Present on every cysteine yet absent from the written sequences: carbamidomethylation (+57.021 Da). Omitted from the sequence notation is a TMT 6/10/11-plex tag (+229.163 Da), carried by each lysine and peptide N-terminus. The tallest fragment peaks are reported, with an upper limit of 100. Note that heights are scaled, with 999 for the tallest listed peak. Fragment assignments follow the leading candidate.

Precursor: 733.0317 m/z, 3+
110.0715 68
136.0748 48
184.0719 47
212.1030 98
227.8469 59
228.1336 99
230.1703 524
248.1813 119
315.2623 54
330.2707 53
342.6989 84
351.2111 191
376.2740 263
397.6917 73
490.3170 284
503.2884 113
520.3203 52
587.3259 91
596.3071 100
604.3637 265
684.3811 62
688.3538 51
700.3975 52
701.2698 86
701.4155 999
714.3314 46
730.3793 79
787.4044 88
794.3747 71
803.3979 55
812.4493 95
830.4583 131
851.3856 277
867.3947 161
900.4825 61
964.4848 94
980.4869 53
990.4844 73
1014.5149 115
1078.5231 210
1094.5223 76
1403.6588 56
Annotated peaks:
* 376.27 = y1
* 490.32 = y2
* 604.36 = y3
* 701.42 = y4
* 351.21 = y4++
* 830.46 = y5
* 990.48 = y6
* 503.29 = b2
* 867.39 = b6
* 980.49 = b7
* 1094.52 = b8
* 587.33 = y3-NH3
* 684.38 = y4-NH3
* 342.70 = y4-NH3++
* 812.45 = y5-H2O
* 315.26 = a1
* 212.10 = int. PN
* 228.13 = int. LN
* 230.17 = intact tag
Proposed sequence: LCM[Dioxidation]GSGLNLCEPNNK, probability 85%
Modifications: dioxidation on M3
Elemental formula: C84[13C]8H155N23[15N]2O30S3
Calculated mass: 2196.0743 Da
Precursor mass error: -0.5 ppm
Backbone bonds with an ion: 10 of 14
Species: Homo sapiens
Observed mass: 2196.073 Da

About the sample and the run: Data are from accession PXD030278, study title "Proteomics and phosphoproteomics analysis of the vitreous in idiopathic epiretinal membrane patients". Sample from Homo sapiens. Recorded for this sample: material: vitreous humor. Proteolytic enzyme: trypsin. How were the spectra acquired? On Orbitrap Exploris 480, using HCD.